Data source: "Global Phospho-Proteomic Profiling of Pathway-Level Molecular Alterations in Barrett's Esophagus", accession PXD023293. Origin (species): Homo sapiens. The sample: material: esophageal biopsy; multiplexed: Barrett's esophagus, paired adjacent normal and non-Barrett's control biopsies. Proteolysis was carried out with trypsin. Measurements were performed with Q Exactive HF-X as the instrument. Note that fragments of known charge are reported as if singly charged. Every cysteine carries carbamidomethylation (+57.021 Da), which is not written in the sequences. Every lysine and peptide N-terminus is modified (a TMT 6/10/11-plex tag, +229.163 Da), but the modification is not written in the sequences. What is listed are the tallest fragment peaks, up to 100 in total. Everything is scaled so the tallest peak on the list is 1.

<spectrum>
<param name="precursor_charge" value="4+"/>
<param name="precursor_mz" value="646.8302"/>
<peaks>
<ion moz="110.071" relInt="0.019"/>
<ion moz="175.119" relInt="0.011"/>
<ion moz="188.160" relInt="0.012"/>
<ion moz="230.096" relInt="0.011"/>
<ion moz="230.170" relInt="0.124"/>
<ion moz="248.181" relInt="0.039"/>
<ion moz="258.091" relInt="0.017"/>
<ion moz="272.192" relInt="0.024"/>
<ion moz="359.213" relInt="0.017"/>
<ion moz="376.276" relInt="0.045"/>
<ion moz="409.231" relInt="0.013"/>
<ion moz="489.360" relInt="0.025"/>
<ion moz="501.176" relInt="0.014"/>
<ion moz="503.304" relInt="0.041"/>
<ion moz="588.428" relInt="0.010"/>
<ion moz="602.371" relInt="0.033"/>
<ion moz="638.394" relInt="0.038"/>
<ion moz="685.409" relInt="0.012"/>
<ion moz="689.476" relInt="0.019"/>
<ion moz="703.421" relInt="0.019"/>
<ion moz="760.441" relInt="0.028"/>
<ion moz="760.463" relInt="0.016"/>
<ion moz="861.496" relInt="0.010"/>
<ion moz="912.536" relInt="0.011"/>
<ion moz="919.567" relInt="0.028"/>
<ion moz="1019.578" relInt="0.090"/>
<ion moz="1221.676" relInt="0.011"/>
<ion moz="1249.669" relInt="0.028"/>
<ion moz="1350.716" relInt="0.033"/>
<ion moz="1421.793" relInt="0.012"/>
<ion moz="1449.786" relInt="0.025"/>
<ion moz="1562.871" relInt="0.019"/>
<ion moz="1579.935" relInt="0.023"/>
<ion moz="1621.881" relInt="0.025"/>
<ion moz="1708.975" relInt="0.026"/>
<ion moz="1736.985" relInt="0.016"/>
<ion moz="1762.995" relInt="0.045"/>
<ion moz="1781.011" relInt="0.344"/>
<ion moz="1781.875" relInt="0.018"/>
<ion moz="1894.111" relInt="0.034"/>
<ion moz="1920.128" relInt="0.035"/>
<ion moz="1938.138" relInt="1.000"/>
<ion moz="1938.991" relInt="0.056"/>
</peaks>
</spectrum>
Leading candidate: EATWESVSM(ox)M(ox)LQLGGTVIGSAR 0.85; else another sequence or form 0.15
Modified residues: oxidation on M9 and oxidation on M10
Elemental formula: C107[13C]4H183N28[15N]O37S2
Precursor mass error: +1.6 ppm
Share of listed intensity explained: 13%
Cleavages seen: 6 of 21
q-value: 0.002
Protein: ATP-dependent 6-phosphofructokinase, muscle type (PFKM, P08237)
Neutral mass: 2583.292 Da
Order not fixed by the main ion series: A2-L13, V17-A21
Peaks accounted for: 175.119 y1+; 230.170 whole tag; 359.213 b1+; 409.231 y9++; 503.304 a3+; 602.371 y6+; 685.409 y7-H2O+; 703.421 y7+; 760.441 y8+; 912.536 y10-H2O+